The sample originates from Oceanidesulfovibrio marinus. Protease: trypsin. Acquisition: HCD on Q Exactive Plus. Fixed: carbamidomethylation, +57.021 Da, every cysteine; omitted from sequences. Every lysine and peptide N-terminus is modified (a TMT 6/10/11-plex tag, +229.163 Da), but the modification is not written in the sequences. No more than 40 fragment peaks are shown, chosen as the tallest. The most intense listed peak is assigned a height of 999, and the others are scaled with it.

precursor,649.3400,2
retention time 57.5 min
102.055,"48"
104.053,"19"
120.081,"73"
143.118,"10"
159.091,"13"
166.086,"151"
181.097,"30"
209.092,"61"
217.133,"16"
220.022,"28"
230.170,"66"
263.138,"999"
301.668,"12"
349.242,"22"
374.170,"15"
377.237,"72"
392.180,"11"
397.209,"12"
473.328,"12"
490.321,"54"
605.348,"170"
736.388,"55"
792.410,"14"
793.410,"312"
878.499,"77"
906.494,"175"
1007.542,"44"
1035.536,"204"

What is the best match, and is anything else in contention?
FIDMGIEPF
Certainty: very strong, 99%

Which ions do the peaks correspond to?
| m/z | ion |
|---|---|
| 166.09 | y1 |
| 263.14 | y2 |
| 392.18 | y3 |
| 377.24 | b1 |
| 490.32 | b2 |
| 605.35 | b3 |
| 736.39 | b4 |
| 793.41 | b5 |
| 906.49 | b6 |
| 1035.54 | b7 |
| 374.17 | y3-H2O |
| 349.24 | a1 |
| 878.50 | a6 |
| 1007.54 | a7 |
| 397.21 | GIEP internal |
| 102.06 | E immonium |
| 104.05 | M immonium |
| 120.08 | F immonium |
| 230.17 | cleaved tag |

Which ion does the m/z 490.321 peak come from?
The m/z 490.321 peak is b2, meaning the first 2 residues (FI), charge 1+.